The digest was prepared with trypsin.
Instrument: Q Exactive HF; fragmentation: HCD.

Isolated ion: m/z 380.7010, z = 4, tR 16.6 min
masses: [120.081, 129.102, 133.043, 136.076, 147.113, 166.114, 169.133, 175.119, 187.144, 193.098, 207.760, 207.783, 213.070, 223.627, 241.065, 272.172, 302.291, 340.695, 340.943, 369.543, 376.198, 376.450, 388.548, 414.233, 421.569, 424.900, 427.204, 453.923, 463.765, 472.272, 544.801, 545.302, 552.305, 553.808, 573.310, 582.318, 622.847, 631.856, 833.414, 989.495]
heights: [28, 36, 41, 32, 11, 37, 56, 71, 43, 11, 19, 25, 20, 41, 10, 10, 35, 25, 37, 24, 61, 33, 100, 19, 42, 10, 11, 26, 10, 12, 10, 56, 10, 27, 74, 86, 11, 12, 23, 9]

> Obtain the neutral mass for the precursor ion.
1518.775 Da, found by subtracting 1.00728 from the m/z and multiplying the difference by 4.

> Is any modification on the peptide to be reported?
Yes, the peptide has carbamidomethylation on C1.

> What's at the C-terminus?
R, that is, arginine.

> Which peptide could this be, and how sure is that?
C[Carbamidomethyl]PVGYVLREDRR (prob. 0.99)

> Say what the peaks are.
133.043 a1, 136.076 Y immonium, 166.114 y2++, 175.119 y1, 223.627 y3++, 340.695 y11++++, 340.943 y11++++ iso1, 369.543 y8+++, 376.198 p-H2O++++, 376.450 p-NH3++++, 388.548 y9+++, 414.233 y6-NH3++, 421.569 y10+++, 453.923 y11+++, 463.765 y7-NH3++, 472.272 y7++, 544.801 y8-H2O++, 545.302 y8-NH3++, 553.808 y8++, 573.310 y9-H2O++, 582.318 y9++, 622.847 y10-H2O++, 631.856 y10++